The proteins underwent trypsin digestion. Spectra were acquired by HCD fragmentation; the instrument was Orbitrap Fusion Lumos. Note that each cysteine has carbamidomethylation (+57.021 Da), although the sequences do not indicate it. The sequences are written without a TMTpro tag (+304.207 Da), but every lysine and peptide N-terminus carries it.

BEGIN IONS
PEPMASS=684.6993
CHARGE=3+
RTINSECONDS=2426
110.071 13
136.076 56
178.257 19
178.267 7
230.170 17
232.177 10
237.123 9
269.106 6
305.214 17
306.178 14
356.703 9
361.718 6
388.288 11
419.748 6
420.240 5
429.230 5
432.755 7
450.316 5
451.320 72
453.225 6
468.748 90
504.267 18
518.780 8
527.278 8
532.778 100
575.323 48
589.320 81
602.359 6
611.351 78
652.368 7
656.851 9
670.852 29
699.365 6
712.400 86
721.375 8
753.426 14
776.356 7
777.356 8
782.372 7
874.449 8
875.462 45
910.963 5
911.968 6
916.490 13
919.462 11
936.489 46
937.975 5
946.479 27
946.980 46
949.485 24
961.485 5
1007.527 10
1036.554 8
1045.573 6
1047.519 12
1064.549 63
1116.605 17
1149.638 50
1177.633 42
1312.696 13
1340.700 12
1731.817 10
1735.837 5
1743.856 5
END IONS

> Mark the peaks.
* 451.320 = y1
* 611.351 = y2
* 306.178 = y2^2+
* 712.400 = y3
* 356.703 = y3^2+
* 875.462 = y4
* 1045.573 = y6
* 1116.605 = y7
* 936.489 = b6
* 468.748 = b6^2+
* 1007.527 = b7
* 504.267 = b7^2+
* 1064.549 = b8
* 532.778 = b8^2+
* 1177.633 = b9
* 589.320 = b9^2+
* 1340.700 = b10
* 670.852 = b10^2+
* 721.375 = b11^2+
* 429.230 = y4-H2O^2+
* 602.359 = b3-NH3
* 919.462 = b6-NH3
* 1047.519 = b8-NH3
* 1036.554 = a8
* 1149.638 = a9
* 1312.696 = a10
* 136.076 = Imm-Y
* 305.214 = intact tag

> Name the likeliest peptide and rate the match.
RASMADAGLYTCK
Match probability: 99%

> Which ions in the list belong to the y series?
y1, y2, y3, y4, y6 and y7.

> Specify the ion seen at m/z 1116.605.
It is y7 at m/z 1116.605: the last 7 residues (AGLYTCK), charge 1+.